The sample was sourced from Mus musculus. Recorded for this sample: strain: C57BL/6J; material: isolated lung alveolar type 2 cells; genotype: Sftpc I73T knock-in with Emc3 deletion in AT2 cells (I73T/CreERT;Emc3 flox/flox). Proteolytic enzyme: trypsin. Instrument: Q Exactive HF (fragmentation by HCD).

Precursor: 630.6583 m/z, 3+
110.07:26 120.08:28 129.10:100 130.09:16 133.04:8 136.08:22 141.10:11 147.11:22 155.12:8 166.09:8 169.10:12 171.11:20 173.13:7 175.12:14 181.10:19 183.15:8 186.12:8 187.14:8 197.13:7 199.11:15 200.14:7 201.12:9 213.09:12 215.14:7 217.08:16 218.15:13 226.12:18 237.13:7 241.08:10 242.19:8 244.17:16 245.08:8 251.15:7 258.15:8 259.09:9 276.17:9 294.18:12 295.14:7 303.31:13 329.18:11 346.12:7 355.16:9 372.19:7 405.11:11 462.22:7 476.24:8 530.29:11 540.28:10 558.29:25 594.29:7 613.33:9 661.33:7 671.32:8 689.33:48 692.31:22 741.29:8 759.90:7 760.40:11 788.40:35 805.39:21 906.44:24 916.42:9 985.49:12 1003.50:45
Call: (+57.02)-KGESVMVVPTLSEEEAK (confidence 75%); K(+57.02)GESVMVVPTLSEEEAK (confidence 10%)
Protein: Peroxiredoxin-6 (Prdx6, O08709); Protein's organism: Mus musculus
Ion assignments, taking the likeliest candidate: {"y1-H2O": 129.10, "b6": 689.33, "y9": 1003.50, "b7": 788.40, "b5": 558.29, "y8": 906.44, "y1": 147.11, "y6": 692.31, "y7": 805.39, "internal PT-CO": 171.11, "internal PT-H2O": 181.10, "b2-NH3": 226.12, "y1-NH3": 130.09, "internal ES": 217.08, "internal PT": 199.11, "y2": 218.15, "y9-H2O": 985.49, "y3-H2O": 329.18, "a7": 760.40, "a5": 530.29, "b5-H2O": 540.28, "internal EE-H2O": 241.08, "b3-NH3": 355.16, "internal EE": 259.09, "y2-NH3": 201.12, "y4": 476.24, "b1": 186.12, "internal TL-CO": 187.14, "b6-H2O": 671.32, "internal VP": 197.13, "y2-H2O": 200.14, "b3": 372.19, "internal SEE": 346.12, "internal TL": 215.14, "y14++": 759.90, "a6": 661.33}